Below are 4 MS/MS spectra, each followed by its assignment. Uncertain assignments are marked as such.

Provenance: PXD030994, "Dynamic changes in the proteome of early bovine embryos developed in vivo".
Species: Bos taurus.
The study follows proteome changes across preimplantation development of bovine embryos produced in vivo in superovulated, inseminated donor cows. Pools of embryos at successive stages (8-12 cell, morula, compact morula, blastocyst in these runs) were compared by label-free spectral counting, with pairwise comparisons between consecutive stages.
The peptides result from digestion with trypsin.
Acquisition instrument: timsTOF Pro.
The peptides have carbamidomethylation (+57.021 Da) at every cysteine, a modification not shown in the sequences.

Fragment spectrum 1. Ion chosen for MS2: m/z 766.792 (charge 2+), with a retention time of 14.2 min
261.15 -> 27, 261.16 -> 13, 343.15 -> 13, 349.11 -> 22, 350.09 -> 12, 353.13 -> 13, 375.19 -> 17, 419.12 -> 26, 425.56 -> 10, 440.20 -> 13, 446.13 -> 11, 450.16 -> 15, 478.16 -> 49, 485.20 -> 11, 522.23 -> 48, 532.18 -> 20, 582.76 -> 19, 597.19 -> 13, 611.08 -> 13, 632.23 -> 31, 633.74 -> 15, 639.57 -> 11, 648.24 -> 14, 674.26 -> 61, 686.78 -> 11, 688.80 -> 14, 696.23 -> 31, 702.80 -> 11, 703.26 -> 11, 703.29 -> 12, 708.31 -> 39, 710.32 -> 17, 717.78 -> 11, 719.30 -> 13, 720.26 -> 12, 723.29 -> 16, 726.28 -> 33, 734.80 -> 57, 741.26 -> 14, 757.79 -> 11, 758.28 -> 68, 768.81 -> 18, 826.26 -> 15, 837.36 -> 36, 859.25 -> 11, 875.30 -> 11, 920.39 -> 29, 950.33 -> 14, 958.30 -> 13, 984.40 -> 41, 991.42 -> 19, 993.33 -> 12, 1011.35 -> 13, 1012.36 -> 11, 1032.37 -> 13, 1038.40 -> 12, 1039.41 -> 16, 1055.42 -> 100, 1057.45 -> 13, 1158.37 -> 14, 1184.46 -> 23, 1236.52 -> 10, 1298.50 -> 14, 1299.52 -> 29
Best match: SM[Oxidation]NEAMEWM[Dioxidation]NNK
How sure: 40%
Alternative assignments: SM[Oxidation]NEAM[Dioxidation]EWMNNK - 35%; SM[Oxidation]NEAMEW[Dioxidation]MNNK - 15%
These differ only in where the modification sits.
Protein match: Heat shock 70 kDa protein 4 (HSPA4, E1BBY7)
Measured neutral mass: 1531.569 Da
Marked peaks, taking the likeliest candidate: 1055.42 (y8+); 758.28 (precursor-NH3++); 478.16 (b4+); 984.40 (y7+); 261.15 (y2+); 1184.46 (y9+); 349.11 (b3+); 532.18 (b5-NH3+); 375.19 (y3+); 723.29 (y11++); 450.16 (a4+); 1158.37 (b9+); 1298.50 (y10+); 1038.40 (y8-NH3+); 485.20 (b5-CH4SO+); 757.79 (precursor-H2O++)

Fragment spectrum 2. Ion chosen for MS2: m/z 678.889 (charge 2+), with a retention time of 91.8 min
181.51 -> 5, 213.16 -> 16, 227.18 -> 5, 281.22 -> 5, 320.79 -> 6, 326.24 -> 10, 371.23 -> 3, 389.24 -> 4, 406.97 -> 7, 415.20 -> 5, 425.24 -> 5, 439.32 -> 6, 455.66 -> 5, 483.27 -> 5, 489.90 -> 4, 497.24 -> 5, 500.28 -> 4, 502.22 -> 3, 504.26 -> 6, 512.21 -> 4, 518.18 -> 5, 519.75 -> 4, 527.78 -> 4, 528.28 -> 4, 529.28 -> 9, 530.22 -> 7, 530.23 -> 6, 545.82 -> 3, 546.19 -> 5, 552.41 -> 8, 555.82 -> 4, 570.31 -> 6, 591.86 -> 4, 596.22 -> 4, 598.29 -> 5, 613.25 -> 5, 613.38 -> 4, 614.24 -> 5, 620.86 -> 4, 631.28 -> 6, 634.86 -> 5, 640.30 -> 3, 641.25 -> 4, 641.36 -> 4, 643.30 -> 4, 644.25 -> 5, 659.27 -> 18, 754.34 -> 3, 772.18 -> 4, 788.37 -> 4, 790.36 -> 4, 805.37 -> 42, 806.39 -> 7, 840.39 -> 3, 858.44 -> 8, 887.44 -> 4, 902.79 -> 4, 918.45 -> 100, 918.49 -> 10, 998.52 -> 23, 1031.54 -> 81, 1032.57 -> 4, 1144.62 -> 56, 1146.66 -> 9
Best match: VLLILD[Dehydrated]GFDELK
How sure: 80%
Measured neutral mass: 1355.763 Da
Marked peaks: 918.45 (y8+); 1031.54 (y9+); 1144.62 (y10+); 805.37 (y7+); 213.16 (b2+); 326.24 (b3+); 552.41 (b5+); 439.32 (b4+); 504.26 (y4+); 371.23 (y3-H2O+)

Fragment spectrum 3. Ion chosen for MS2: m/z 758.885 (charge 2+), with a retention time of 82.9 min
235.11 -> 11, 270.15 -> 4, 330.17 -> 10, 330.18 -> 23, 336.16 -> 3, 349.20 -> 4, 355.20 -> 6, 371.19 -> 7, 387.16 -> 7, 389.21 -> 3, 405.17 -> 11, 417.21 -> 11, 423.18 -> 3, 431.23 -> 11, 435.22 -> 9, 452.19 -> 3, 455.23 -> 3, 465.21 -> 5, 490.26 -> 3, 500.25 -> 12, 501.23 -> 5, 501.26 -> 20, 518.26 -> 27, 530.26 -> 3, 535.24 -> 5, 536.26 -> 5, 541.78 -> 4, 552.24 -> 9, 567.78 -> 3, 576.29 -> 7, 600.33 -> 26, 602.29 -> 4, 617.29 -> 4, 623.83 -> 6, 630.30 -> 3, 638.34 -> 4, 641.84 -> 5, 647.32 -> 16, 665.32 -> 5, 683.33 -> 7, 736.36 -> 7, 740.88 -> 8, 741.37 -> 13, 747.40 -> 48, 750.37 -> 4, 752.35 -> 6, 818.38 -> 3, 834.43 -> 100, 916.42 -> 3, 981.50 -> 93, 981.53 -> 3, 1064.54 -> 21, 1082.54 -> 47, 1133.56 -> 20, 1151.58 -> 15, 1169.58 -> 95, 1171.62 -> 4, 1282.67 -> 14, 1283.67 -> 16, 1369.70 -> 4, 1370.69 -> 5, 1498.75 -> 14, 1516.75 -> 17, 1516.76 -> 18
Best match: FSISTFSFVD[Dehydrated]SVAK
How sure: 55%
Alternative assignments: FSISTFSFVDS[Dehydrated]VAK - 30%
These differ only in where the modification sits.
Protein match: Zona pellucida sperm-binding protein 4 (ZP4, Q9BH11)
Measured neutral mass: 1515.755 Da
Marked peaks, taking the likeliest candidate: 834.43 (y8+); 1169.58 (y11+); 981.50 (y9+); 747.40 (y7+); 1082.54 (y10+); 518.26 (b5-H2O+); 600.33 (y6+); 330.18 (b3-H2O+); 1064.54 (y10-H2O+); 501.26 (y5+); 1516.76 (precursor+); 1283.67 (y12+ isotope); 1151.58 (y11-H2O+); 1282.67 (y12+); 235.11 (b2+); 417.21 (b4-H2O+); 435.22 (b4+); 576.29 (y11-H2O++); 683.33 (b6+); 752.35 (b7-H2O+); 536.26 (b5+); 1370.69 (y13+ isotope); 665.32 (b6-H2O+); 641.84 (y12++); 1369.70 (y13+); 750.37 (precursor-NH3++); 541.78 (y10++); 423.18 (internal STFS)

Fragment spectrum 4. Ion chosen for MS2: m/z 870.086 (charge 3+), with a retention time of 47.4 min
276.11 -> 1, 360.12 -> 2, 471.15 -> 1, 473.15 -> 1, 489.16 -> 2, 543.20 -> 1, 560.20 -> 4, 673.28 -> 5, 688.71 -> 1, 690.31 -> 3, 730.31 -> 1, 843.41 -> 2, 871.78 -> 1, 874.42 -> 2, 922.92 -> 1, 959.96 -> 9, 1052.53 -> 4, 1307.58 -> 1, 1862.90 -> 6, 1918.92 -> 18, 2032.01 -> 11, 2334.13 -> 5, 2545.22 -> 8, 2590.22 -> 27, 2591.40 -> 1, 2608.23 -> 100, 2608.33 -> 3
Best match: QM[Oxidation]TEALGPSTIRDM[Dioxidation]AVAGPEMQVK
How sure: 20%
Alternative assignments: QM[Oxidation]TEALGPSTIRDMAVAGPEM[Dioxidation]QVK - 20%
These differ only in where the modification sits.
Measured neutral mass: 2607.236 Da
Marked peaks, taking the likeliest candidate: 2608.23 (precursor+); 1918.92 (y18+); 2032.01 (y19+); 959.96 (y18++); 673.28 (b6-NH3+); 560.20 (b5-NH3+); 690.31 (b6+); 874.42 (y16-NH3++); 360.12 (b3-NH3+); 489.16 (b4-NH3+); 276.11 (b2+); 1307.58 (y12+); 730.31 (b7-NH3+)